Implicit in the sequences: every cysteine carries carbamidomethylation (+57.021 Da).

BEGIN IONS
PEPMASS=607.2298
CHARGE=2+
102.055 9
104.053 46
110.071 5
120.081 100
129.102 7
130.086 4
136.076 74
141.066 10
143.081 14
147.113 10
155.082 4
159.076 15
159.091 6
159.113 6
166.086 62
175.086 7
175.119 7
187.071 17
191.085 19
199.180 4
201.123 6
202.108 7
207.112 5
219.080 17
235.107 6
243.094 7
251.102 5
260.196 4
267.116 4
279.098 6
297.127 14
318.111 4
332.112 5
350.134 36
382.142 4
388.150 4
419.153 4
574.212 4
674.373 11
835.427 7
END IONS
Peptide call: GEYADYMSMF [0.40]
Assignments:
| m/z | ion |
|---|---|
| 120.081 | imm F |
| 136.076 | imm Y |
| 166.086 | y1 |
| 104.053 | imm M |
| 350.134 | b3 |
| 191.085 | internal-MS-CO |
| 187.071 | b2 |
| 219.080 | internal-MS |
| 159.076 | a2 |
| 297.127 | y2 |
| 102.055 | imm E |
| 279.098 | internal-DY |
| 235.107 | internal-YA |
| 251.102 | internal-DY-CO |
| 207.112 | internal-YA-CO |
| 382.142 | internal-YMS |

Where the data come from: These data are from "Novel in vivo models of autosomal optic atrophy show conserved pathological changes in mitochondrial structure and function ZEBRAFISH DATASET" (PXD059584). The sample analysed here came from Danio rerio. The protease here was trypsin. MS/MS acquired on Q Exactive. Where isotope peaks gave a fragment's charge, it was converted to its singly charged m/z.